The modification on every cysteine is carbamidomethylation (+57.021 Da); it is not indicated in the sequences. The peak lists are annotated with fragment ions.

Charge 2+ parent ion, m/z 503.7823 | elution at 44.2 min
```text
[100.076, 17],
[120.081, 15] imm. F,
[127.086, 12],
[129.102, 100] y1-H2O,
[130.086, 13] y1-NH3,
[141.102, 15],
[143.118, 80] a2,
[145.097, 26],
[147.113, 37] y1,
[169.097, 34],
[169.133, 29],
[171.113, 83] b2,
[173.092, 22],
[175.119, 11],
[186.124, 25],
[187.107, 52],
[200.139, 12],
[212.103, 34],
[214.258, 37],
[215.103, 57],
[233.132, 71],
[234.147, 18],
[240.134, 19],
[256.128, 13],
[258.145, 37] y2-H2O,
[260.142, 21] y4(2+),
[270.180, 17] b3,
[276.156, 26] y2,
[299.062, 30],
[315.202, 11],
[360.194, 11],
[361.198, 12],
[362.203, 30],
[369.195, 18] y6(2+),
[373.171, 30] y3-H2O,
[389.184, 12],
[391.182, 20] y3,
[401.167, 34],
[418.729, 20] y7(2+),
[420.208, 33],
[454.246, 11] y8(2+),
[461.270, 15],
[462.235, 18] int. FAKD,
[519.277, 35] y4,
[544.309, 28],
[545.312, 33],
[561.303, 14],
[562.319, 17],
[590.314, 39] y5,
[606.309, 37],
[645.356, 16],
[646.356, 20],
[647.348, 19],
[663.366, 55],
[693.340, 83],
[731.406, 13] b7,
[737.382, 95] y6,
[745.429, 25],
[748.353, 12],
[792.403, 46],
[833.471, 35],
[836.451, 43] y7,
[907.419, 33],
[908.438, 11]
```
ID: VAVFAKDEK
Confidence: very high
Not ruled out: -
Modified residues: none
Molecular formula: C46H75N11O14
Calculated mass: 1005.5495 Da
Mass error: +0.5 ppm
Bond coverage: 8 of 8
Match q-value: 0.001
Measured neutral mass: 1005.550 Da

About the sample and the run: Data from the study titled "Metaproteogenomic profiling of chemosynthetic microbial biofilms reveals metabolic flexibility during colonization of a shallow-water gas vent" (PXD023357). Proteins extracted in Laemmli buffer with DTT, sonication, 95 °C, then urea; SDS-PAGE in-gel tryptic digest; label-free nanoLC-MS/MS on C18 with Q Exactive HF, data-dependent top-20 HCD; X!Tandem search against metagenomes. The sample: organism: microbial mat metagenome (Epsilon- and Gammaproteobacteria); material: filamentous microbial biofilm; setting: shallow-water marine gas vent, about 3 m depth; extract: total protein, Laemmli buffer and urea, in-gel trypsin digest; method: label-free nanoLC-MS/MS, C18, Q Exactive HF, data-dependent acquisition. Digestion: trypsin.